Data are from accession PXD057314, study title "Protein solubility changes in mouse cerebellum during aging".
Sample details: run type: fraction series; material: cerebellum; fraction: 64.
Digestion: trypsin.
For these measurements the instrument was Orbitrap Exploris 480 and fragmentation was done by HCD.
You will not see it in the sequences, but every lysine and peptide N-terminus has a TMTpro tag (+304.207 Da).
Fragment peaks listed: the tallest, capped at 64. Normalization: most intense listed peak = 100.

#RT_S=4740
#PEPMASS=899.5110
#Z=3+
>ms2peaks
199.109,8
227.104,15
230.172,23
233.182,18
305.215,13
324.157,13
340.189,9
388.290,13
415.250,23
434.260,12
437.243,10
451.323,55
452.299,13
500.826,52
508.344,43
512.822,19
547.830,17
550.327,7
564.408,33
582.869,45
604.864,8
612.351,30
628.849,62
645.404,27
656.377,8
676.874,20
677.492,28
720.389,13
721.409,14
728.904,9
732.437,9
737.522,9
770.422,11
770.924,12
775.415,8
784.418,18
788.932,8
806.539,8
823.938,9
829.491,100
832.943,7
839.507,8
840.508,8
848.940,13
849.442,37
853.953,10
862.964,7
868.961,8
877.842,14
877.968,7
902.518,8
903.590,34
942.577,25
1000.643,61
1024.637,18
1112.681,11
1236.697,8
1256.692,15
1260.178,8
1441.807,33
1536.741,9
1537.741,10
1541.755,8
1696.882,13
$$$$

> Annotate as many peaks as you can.
- y(1), 451.323
- y(2), 564.408
- y(3), 677.492
- y(4), 806.539
- y(5), 903.590
- y(5)(2+), 452.299
- y(6), 1000.643
- y(6)(2+), 500.826
- b(1), 737.522
- b(4)(2+), 547.830
- b(5)(2+), 612.351
- b(6)(2+), 676.874
- b(7)(2+), 720.389
- b(8)(2+), 784.418
- b(9), 1696.882
- b(9)(2+), 848.940
- y(10)-NH3(2+), 728.904
- b(8)-H2O(2+), 775.415
- int. EPP, 324.157
- int. PEL, 340.189
- int. PPEL, 437.243
- int. PPELL, 550.327
- tag ion, 305.215

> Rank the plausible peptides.
KNQDEESQEPPELLK
Confidence: firm, 99%
Other contenders: none

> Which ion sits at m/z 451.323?
m/z 451.323, ion y(1), the last residue (K), charge 1+.

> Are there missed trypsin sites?
After K1; 1 in total.

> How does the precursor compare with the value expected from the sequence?
Against the calculated m/z of 899.5023, the error is +9.7 ppm.